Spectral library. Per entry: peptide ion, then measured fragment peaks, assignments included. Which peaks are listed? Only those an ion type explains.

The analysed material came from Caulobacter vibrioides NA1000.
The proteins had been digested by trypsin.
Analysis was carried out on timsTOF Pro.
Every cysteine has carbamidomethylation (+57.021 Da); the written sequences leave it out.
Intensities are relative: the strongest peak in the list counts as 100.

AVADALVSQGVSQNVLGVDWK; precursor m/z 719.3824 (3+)
> 717.392 / 100 y6+
> 604.307 / 96 y5+
> 541.296 / 84 b6+
> 448.218 / 52 y3+
> 640.365 / 45 b7+
> 930.501 / 41 y8+
> 912.473 / 37 b10+
> 1145.595 / 36 y10+
> 816.459 / 29 y7+
> 333.192 / 27 y2+
> 429.207 / 23 int. VSQN
> 357.180 / 19 b4+
> 400.217 / 17 y7-NH3++
> 258.107 / 17 int. ADA
> 547.286 / 15 y4+
> 1041.540 / 15 y9-NH3+
> 513.301 / 13 a6+
> 1128.556 / 12 y10-NH3+
> 284.195 / 12 int. ALV
> 895.450 / 12 b10-NH3+
> 1058.564 / 12 y9+
> 457.243 / 11 y8-NH3++
> 523.289 / 11 b6-H2O+
> 1516.779 / 10 y14+
> 1011.542 / 9 b11+
> 428.212 / 9 b5+
> 612.366 / 8 a7+
> 855.449 / 8 b9+
> 1301.684 / 8 y12+
> 330.141 / 7 int. SQN
Probability: 0.99

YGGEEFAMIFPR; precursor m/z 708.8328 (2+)
> 663.365 / 100 y5+
> 734.401 / 100 y6+
> 881.467 / 83 y7+
> 1010.510 / 80 y8+
> 419.239 / 79 y3+
> 532.323 / 54 y4+
> 1416.661 / 39 precursor+
> 407.156 / 32 b4+
> 536.202 / 27 b5+
> 508.201 / 21 a5+
> 1139.564 / 20 y9+
> 272.172 / 19 y2+
> 379.159 / 18 a4+
> 518.188 / 18 b5-H2O+
> 316.112 / 17 int. GEE
> 655.268 / 15 a6+
> 1253.606 / 15 y11+
> 754.301 / 13 b7+
> 221.091 / 13 b2+
> 998.432 / 10 b9+
> 683.269 / 10 b6+
> 389.144 / 9 b4-H2O+
> 1196.575 / 8 y10+
> 885.342 / 8 b8+
> 244.091 / 8 int. GGE
> 665.258 / 4 b6-H2O+
Probability: 0.99

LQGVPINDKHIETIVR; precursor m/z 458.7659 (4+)
> 617.359 / 100 y5+
> 730.445 / 92 y6+
> 867.501 / 76 y7+
> 1224.668 / 59 y10+
> 1337.753 / 46 y11+
> 488.316 / 38 y4+
> 995.597 / 38 y8+
> 1434.809 / 33 y12+
> 1206.639 / 23 y10-H2O+
> 498.298 / 17 y8++
> 717.907 / 10 y12++
> 257.162 / 9 y2-NH3+
> 387.268 / 8 y3+
> 242.147 / 8 b2+
> 370.243 / 7 y3-NH3+
> 555.814 / 6 y9++
> 299.174 / 6 b3+
> 470.299 / 6 y4-H2O+
> 599.353 / 5 y5-H2O+
> 660.369 / 5 y11-H2O++
> 471.255 / 4 int. INDK
> 344.178 / 4 int. IET
> 722.424 / 4 b7+
Probability: 0.99